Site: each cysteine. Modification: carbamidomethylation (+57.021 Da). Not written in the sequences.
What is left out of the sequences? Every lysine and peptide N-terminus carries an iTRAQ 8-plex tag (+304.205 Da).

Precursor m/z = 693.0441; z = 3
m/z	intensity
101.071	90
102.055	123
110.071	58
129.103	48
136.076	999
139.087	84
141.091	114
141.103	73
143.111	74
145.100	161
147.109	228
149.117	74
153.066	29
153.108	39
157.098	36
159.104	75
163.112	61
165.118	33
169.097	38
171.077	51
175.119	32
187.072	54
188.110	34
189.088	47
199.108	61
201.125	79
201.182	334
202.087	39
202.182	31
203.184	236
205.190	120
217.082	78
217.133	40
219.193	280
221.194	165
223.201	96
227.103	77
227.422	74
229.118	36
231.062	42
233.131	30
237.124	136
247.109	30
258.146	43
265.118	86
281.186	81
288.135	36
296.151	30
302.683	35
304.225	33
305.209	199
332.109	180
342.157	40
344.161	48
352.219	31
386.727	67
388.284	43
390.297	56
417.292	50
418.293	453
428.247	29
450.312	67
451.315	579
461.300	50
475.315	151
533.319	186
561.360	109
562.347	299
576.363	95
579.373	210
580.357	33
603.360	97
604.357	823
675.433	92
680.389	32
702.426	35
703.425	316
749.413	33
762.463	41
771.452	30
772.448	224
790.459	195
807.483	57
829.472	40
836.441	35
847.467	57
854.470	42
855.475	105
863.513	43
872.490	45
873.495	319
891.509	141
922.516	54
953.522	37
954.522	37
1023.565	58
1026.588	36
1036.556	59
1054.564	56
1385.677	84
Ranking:
  LGEVSTYTDDLQK: almost certain, 99%
Mods: only the fixed ones
Formula: C77[13C]14H149N21[15N]2O31
Calculated mass: 2076.1200 Da
Matched intensity: 59%
Backbone bonds with an ion: 12 of 12
Order not shown by the fragments: none
Annotated peaks: {"imm. Y": 136.08, "b3": 604.36, "y1": 451.32, "b1": 418.29, "b6-18": 873.50, "b4": 703.43, "y2-17": 562.35, "b5-18": 772.45, "y2": 579.37, "cleaved tag": 305.21, "b5": 790.46, "internal TDD": 332.11, "b2": 475.32, "b6": 891.51, "internal TY-28": 237.12, "imm. E": 102.06, "y2-18": 561.36, "a3": 576.36, "y3-17": 675.43, "imm. Q": 101.07, "internal TY": 265.12, "b10": 1385.68, "internal TD": 217.08, "b7-18": 1036.56, "y6": 1023.57, "y4": 807.48, "a1": 390.30, "b7": 1054.56, "internal GE": 187.07, "y5": 922.52, "internal ST-18": 171.08, "internal ST": 189.09, "a6": 863.51, "a5": 762.46, "internal EV": 229.12}

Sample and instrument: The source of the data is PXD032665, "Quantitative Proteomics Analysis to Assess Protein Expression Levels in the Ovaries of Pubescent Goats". Organism: Capra hircus. Proteolytic enzyme: trypsin. Acquisition instrument: Q Exactive HF.